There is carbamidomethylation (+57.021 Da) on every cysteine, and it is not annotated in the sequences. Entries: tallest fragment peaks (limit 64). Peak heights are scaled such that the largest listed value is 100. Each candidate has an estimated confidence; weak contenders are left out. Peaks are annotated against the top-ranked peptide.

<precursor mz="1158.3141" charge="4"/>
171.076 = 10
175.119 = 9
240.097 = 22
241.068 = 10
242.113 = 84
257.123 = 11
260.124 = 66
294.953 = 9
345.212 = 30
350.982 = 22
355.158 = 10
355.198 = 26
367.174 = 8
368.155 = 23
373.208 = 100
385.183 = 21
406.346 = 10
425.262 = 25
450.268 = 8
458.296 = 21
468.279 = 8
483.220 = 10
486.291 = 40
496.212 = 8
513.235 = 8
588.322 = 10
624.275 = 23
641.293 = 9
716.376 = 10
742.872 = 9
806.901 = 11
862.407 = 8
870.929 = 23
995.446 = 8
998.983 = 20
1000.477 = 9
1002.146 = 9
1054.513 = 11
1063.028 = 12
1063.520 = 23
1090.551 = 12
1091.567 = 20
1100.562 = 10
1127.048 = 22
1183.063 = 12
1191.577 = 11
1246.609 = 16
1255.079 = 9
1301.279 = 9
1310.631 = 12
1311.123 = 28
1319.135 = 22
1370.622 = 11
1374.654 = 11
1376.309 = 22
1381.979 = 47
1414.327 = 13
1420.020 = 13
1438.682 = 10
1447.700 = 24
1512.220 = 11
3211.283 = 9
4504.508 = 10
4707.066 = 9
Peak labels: 175.119 y1 +R, 425.262 y3 +HI, 588.322 y4 +Y, 716.376 y5 +Q, 1100.562 y8 +QQQ, 742.872 y11 2+ +QQQ, 806.901 y12 2+ +Q, 870.929 y13 2+ +Q, 998.983 y15 2+ +QQ, 1127.048 y17 2+ +QQ, 1319.135 y20 2+ +QQQ, 1381.979 y32 3+, 260.124 b3 +STA, 373.208 b4 +I, 486.291 b5 +L, 862.407 y13-NH3 2+, 1054.513 y16-NH3 2+, 1310.631 y20-NH3 2+, 1374.654 y21-NH3 2+, 1438.682 y22-NH3 2+, 171.076 b2-H2O, 242.113 b3-H2O, 355.198 b4-H2O, 468.279 b5-H2O, 345.212 a4, 458.296 a5, 257.123 internal-QQ, 355.158 internal-PEQ, 385.183 internal-QQQ, 483.220 internal-PEQQ, 1311.123 y20-NH3 2+ 13C
Matches:
#1 STAILPEQQQQQQQQQQQQQQQQQQQQQQQQQQYHIR via the M+1 peak	85%
Formula: C189H302N68O69
Calculated mass: 4628.2213 Da
Intensity explained: 63%
From protein: Mediator of RNA polymerase II transcription subunit 12 (MED12, Q93074)
Location: 2044-2080
Taxon: Homo sapiens
Residues whose order the peaks leave open: S1-A3, P6-Q17, H35-I36

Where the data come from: Source species: Homo sapiens. enzyme=trypsin. Peptide fragmentation: HCD.